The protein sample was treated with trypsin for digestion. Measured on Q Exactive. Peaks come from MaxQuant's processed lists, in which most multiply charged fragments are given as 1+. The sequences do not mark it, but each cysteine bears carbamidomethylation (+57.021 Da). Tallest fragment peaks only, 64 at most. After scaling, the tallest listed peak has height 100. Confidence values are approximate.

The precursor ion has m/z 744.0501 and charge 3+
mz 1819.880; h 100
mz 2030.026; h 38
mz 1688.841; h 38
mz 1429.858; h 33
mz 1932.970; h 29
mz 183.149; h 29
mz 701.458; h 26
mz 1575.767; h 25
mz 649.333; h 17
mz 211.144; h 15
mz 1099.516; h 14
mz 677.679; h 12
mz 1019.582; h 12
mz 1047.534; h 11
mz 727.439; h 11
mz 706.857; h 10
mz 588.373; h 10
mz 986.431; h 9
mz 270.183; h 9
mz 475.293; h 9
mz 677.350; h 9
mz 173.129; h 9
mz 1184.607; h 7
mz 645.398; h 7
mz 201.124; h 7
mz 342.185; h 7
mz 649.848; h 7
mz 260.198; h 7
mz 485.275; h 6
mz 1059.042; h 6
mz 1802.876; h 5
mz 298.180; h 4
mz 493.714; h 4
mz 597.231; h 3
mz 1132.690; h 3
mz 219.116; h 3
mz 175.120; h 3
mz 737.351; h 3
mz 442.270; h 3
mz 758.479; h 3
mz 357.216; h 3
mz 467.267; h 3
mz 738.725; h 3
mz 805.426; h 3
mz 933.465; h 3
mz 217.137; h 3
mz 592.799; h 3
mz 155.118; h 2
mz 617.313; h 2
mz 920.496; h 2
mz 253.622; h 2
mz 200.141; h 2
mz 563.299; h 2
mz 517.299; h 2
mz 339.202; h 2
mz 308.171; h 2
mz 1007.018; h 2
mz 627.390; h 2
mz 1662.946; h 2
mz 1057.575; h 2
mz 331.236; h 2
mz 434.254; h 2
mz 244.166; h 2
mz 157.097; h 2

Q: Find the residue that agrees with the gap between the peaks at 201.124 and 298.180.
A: The two peaks differ by 97.056; this matches proline (P), residue mass 97.053.

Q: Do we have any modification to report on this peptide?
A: No, none.

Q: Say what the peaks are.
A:
434.254,y3
563.299,y4
805.426,y6
1047.534,y8
1184.607,y9
592.799,y9++
706.857,y11++
1575.767,y12
1688.841,y13
1819.880,y14
1932.970,y15
2030.026,y16
677.350,y16+++
1059.042,y17++
201.124,b2
298.180,b3
933.465,b8
649.333,b11++
1802.876,y14-NH3
1007.018,y16-NH3++
173.129,a2
270.183,a3
183.149,int(PI-CO)
211.144,int(PI)
342.185,int(PIM)
677.679,y16+++ 13C

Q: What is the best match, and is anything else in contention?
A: ISPIMLYDLHNQLEEMRK (confidence 0.99)